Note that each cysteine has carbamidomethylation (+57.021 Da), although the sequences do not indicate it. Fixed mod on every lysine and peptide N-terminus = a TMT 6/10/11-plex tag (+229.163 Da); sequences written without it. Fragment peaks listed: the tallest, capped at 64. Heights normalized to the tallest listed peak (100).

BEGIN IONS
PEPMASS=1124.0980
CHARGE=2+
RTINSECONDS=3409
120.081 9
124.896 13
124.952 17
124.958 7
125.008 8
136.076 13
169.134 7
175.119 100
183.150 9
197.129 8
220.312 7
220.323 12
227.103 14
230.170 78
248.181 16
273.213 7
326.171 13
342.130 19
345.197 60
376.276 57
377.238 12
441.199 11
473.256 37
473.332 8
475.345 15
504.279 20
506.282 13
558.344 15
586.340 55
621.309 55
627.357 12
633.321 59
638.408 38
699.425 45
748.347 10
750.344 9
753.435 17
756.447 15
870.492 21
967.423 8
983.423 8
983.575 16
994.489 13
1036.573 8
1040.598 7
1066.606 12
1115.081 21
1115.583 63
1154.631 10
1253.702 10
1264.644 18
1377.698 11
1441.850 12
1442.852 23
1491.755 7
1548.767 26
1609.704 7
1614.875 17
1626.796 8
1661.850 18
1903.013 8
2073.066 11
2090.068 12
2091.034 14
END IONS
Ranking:
  DQLLGNLGNVFVDETLDR - 0.99
Modifications: only the fixed ones
Error: +3.1 ppm
Bonds covered: 14 of 17
Organism: Oceanidesulfovibrio marinus
Neutral mass: 2246.181 Da
Residues the ladder does not order: F11-V12, T15-D17
Matched peaks: 175.119: y1; 230.170: whole tag; 1115.583: parent-NH3 2+; 345.197: b1; 633.321: y5; 586.340: b3; 699.425: b4; 473.256: b2; 1548.767: y14; 870.492: b6; 1115.081: parent-H2O 2+; 504.279: y4; 1661.850: y15; 1614.875: b13; 983.575: b7; 558.344: a3; 756.447: b5; 994.489: y8; 2073.066: b17; 1377.698: y12; 748.347: y6; 1253.702: b10; 1154.631: b9; 120.081: immonium F; 1903.013: y17; 1040.598: b8; 1491.755: y13

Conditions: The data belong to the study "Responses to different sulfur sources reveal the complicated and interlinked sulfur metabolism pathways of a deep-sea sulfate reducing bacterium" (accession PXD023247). Source species: Oceanidesulfovibrio marinus. Sample conditions: run type: fraction series; strain: CS1; material: cells. The protein sample was treated with trypsin for digestion. Note that the data were acquired on Q Exactive Plus with HCD fragmentation.